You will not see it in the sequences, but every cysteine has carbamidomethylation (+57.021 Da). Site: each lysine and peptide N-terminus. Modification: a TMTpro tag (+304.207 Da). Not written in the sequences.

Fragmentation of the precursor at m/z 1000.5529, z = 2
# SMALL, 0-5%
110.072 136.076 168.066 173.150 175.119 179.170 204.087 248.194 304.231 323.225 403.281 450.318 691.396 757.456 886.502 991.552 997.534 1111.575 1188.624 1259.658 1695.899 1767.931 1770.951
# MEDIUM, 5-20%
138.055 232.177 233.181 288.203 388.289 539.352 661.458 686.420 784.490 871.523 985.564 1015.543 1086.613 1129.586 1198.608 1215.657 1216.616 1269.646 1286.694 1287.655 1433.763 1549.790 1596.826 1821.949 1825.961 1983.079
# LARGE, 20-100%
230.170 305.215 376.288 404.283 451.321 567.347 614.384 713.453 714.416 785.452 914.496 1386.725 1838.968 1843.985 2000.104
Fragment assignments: Imm-Y at 136.076, cleaved tag at 305.215, a1 at 376.288, b1 at 404.283, y1 at 451.321, a2 at 539.352, b2 at 567.347, y2 at 614.384, a3 at 686.420, y3 at 713.453, b3 at 714.416, a4 at 757.456, y4 at 784.490, b4 at 785.452, y5 at 871.523, a5 at 886.502, b5 at 914.496, y6 at 985.564, precursor-H2O^2 at 991.552, b6-H2O at 997.534, b6 at 1015.543, y7 at 1086.613, b7-H2O at 1111.575, b7 at 1129.586, a8 at 1188.624, b8-H2O at 1198.608, y8 at 1215.657, b8 at 1216.616, a9 at 1259.658, b9-H2O at 1269.646, y9 at 1286.694, b9 at 1287.655, b10 at 1386.725, y10 at 1433.763, b11 at 1549.790, y11 at 1596.826, precursor at 2000.104
ID: VYFAETNSAVYK (confidence 0.99)
Monoisotopic mass: 1999.0912 Da
Bond coverage: 11 of 11
Protein: Integrin alpha-3 (ITGA3, A0A9F2KVI7)
Residues: 534-545

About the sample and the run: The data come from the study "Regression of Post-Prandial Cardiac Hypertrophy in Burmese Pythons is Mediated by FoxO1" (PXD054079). The specimen is from Python bivittatus. Conditions of this sample: material: heart ventricle tissue; mixed: pooled feeding timepoints (TMT multiplex). Protease for the digest: trypsin. The spectra were recorded on Q Exactive HF-X. Peaks come from MaxQuant's processed lists, in which most multiply charged fragments are given as 1+.